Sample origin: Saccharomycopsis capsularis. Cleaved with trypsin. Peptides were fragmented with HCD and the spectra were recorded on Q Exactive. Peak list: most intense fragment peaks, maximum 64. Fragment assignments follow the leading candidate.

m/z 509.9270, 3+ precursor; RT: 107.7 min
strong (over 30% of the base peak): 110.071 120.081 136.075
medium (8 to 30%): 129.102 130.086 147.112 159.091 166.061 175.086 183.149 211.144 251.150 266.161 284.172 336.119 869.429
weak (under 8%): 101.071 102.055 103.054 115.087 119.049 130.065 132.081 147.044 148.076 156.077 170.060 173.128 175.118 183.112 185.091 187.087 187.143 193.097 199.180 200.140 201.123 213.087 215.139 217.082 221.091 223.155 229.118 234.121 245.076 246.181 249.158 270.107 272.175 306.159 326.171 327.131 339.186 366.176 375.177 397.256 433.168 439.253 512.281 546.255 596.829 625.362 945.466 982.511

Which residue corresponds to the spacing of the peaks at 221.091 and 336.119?
That is a gap of 115.028, so it matches aspartate (D) (residue mass 115.027).

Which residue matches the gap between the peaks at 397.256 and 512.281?
That is a gap of 115.025, so it matches aspartate (D) (residue mass 115.027).

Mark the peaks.
102.055 is imm. E | 110.071 is imm. H | 129.102 is y1-H2O+ | 130.086 is y1-NH3+ | 136.075 is imm. Y | 147.112 is y1+ | 183.149 is int(PL-CO) | 185.091 is int(DP-CO) | 193.097 is a2+ | 201.123 is int(LD-CO) | 211.144 is int(PL) | 213.087 is int(DP) | 217.082 is int(DE-CO) | 221.091 is b2+ | 223.155 is int(IH-CO) | 229.118 is int(LD) | 245.076 is int(DE) | 251.150 is int(IH) | 266.161 is y2-H2O+ | 270.107 is int(GDP) | 284.172 is y2+ | 326.171 is int(DPL) | 336.119 is b3+ | 366.176 is int(DIH) | 397.256 is y3+ | 433.168 is b4+ | 439.253 is int(DPLL) | 512.281 is y4+ | 546.255 is b5+ | 596.829 is y10++ | 625.362 is y5+ | 869.429 is y7+ | 982.511 is y8+

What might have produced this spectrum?
#1 YGDPLLDELDIHK	99%

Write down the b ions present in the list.
b2, b3, b4 and b5.

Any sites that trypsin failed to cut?
No, none.

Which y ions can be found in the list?
y1, y2, y3, y4, y5, y7, y8 and y10.

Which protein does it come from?
Phosphatase (DASC09_020200, A0AAV5QJM4, Saccharomycopsis crataegensis), residues 251 to 263.